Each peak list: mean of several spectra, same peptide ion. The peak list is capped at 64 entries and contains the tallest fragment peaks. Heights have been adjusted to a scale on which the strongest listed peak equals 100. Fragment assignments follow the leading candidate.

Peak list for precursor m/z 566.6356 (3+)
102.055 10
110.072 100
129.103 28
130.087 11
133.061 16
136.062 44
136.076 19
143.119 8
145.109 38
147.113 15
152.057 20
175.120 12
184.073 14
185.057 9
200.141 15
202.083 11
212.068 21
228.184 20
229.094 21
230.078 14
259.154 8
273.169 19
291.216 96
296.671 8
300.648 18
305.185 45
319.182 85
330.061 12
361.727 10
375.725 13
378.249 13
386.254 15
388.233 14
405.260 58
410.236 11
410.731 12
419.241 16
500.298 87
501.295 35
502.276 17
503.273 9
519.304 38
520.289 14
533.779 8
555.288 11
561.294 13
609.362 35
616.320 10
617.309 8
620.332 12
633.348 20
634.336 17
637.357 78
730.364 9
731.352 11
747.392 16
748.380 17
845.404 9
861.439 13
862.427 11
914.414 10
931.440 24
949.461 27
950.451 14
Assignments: 291.216 is y1 +K[iTRAQ4plex] | 405.260 is y2 +N | 519.304 is y3 +N | 633.348 is y4 +N | 747.392 is y5 +N | 861.439 is y6 +N | 273.169 is b1 +[iTRAQ4plex]-Q | 386.254 is b2 +I | 500.298 is b3 +N | 637.357 is b4 +H | 319.182 is b4^2+ | 375.725 is b5^2+ +I | 419.241 is b6^2+ +S | 388.233 is y2-NH3 | 501.295 is y3-H2O | 502.276 is y3-NH3 | 616.320 is y4-NH3 | 730.364 is y5-NH3 | 931.440 is y7-NH3 | 620.332 is b4-NH3 | 410.236 is b6-H2O^2+ | 410.731 is b6-NH3^2+ | 609.362 is a4 | 184.073 is internal SN-H2O | 202.083 is internal SN | 229.094 is internal NN | 110.072 is H immonium | 145.109 is cleaved tag | 503.273 is y3-NH3 M+1
Top candidate: [iTRAQ4plex]-QINHISNNNNNK[iTRAQ4plex] (confidence 99%)
Share of listed intensity explained: 63%; Backbone bonds with an ion: 11 of 11; Order not fixed by the main ion series: none

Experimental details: The analysed material came from Plasmodium falciparum. Dissociation method: HCD.